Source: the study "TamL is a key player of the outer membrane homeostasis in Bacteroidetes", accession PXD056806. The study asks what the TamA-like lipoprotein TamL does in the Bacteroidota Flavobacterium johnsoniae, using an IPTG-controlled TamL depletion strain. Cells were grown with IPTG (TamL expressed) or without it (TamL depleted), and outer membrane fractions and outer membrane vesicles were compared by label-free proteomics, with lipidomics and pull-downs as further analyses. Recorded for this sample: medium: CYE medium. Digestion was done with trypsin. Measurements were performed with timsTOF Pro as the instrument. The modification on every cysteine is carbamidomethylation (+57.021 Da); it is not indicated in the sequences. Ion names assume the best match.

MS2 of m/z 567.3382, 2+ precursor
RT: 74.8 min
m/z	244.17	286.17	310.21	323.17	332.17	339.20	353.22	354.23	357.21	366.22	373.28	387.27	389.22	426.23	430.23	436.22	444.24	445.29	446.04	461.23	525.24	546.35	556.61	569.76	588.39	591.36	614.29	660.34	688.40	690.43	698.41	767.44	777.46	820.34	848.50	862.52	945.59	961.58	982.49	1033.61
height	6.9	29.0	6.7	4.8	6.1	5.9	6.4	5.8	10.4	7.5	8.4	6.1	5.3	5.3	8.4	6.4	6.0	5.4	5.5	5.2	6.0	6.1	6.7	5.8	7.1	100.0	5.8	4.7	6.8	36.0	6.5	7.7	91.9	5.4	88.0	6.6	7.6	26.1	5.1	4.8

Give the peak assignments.
y(3)	387.27
y(5)	591.36
y(6)	690.43
y(7)	777.46
y(8)	848.50
y(9)	961.58
b(3)	286.17
b(4)	357.21
b(5)	444.24
b(4)-H2O	339.20
b(5)-H2O	426.23

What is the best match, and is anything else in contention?
TALASVFGVIR (prob. 99%)

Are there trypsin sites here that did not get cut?
Zero missed sites.

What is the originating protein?
Choloylglycine hydrolase (BKM63_18150, A0A1J7CGW3), residues 252 to 262; the same sequence is also encoded elsewhere (other genes: 1).

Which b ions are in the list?
b3, b4 and b5.

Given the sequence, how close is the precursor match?
A theoretical m/z of 567.3375 puts the error at +1.2 ppm.